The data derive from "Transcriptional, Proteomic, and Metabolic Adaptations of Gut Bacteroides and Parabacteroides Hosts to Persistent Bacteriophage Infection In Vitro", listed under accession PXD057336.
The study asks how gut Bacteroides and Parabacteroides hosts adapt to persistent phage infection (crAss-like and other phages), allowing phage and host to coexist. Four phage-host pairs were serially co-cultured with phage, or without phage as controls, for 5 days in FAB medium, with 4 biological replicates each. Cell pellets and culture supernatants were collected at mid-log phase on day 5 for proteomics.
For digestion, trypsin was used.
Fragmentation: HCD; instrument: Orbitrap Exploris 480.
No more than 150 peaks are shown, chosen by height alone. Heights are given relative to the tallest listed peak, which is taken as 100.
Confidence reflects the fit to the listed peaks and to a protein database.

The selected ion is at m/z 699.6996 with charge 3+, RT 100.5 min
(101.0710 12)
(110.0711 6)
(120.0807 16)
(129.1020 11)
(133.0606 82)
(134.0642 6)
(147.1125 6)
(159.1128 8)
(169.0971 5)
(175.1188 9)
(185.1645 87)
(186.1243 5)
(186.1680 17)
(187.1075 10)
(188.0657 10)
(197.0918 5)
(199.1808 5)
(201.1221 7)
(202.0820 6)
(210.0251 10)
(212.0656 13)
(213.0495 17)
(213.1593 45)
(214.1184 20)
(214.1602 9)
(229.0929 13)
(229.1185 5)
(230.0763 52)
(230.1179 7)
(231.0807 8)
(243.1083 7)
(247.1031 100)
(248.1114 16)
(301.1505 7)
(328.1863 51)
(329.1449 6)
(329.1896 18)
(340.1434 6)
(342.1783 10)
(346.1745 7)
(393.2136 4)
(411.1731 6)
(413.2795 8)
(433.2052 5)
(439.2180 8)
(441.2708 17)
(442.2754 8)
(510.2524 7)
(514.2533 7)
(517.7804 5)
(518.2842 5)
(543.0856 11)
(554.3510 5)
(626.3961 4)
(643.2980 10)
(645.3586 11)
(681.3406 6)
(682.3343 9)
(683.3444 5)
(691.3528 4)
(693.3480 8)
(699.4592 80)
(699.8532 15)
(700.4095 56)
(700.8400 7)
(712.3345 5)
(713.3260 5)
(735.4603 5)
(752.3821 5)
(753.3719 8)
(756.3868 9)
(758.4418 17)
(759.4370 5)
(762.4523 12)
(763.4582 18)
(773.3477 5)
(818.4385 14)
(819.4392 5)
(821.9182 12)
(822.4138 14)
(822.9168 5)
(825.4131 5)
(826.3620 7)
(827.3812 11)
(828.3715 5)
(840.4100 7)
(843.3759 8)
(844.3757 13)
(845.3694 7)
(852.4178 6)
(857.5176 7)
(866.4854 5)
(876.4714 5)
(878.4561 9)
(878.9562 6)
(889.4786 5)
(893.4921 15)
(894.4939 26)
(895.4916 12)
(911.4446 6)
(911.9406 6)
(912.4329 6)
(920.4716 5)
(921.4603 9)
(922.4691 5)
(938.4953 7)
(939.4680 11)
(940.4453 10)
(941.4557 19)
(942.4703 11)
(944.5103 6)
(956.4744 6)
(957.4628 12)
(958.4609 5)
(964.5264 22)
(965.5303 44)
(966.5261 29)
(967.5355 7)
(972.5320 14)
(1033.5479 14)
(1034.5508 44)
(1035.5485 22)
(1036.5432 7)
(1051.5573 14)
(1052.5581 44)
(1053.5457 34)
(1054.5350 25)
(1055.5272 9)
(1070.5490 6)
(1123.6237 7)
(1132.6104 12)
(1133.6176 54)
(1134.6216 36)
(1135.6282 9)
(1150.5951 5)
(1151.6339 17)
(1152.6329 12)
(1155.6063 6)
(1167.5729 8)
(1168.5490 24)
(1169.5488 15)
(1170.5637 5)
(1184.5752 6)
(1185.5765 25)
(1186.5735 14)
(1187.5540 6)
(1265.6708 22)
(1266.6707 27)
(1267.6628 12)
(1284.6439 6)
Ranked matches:
* VNQIGSLTETLNAIEMAHR, 0.90
Modified residues: none | Formula: C88H149N27O30S | Calculated mass: 2096.0684 Da | Precursor mass error: +4.1 ppm | Matched intensity: 9% | Cleavages seen: 12 of 18 | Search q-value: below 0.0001 | Measured neutral mass: 2096.077 Da | Order taken from the database: V1-N2, G5-L7, N12-A13, M16-H18
Annotated peaks: 175.1188 = y1 +R, 514.2533 = y4 +MAH, 643.2980 = y5 +E, 756.3868 = y6 +I, 941.4557 = y8 +NA, 1054.5350 = y9 +L, 1155.6063 = y10 +T, 1284.6439 = y11 +E, 693.3480 = y12++ +T, 821.9182 = y15++ +GSL, 878.4561 = y16++ +I, 214.1184 = b2 +VN, 342.1783 = b3 +Q, 197.0918 = b2-NH3, 186.1243 = a2, 101.0710 = Q immonium, 110.0711 = H immonium, 822.4138 = y15++ iso1, 822.9168 = y15++ iso2, 878.9562 = y16++ iso1
Another precursor seems to contribute: VLDLIAHMASVNN, charge 2, m/z 698.87; its peaks: 133.0606 = y1, 213.1593 = b2, 247.1031 = y2, 328.1863 = b3, 346.1745 = y3, 433.2052 = y4, 441.2708 = b4, 554.3510 = b5, 762.4523 = b7, 843.3759 = y8, 893.4921 = b8, 964.5264 = b9, 1051.5573 = b10, 1184.5752 = y11